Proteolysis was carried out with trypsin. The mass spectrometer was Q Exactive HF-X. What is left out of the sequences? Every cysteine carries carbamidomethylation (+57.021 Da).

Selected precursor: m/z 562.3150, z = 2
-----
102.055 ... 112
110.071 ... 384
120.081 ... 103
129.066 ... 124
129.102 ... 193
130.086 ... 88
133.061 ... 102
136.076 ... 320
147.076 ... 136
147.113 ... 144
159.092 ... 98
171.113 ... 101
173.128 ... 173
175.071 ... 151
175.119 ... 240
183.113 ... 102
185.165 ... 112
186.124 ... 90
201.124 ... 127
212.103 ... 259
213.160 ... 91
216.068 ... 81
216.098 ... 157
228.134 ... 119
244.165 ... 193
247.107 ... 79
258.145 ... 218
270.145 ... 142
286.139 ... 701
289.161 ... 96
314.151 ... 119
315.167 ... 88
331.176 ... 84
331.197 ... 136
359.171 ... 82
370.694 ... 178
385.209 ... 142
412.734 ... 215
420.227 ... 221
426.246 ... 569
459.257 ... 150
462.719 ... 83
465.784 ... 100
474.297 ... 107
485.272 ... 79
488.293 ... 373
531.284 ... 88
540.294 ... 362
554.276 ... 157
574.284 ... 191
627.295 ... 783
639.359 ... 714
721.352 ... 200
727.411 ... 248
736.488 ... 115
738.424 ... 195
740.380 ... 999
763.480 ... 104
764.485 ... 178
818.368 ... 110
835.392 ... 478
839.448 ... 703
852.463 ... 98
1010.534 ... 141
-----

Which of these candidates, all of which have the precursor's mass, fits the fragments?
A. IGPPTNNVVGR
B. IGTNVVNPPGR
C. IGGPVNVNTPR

B fits best. b and y ion matches: 3 for A, 9 for B and 5 for C.

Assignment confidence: 99%
Labelled peaks: 171.113 is b2, 175.119 is y1, 244.165 is a3, 426.246 is y4, 485.272 is b5, 540.294 is y5, 639.359 is y6, 738.424 is y7, 852.463 is y8, 1010.534 is y10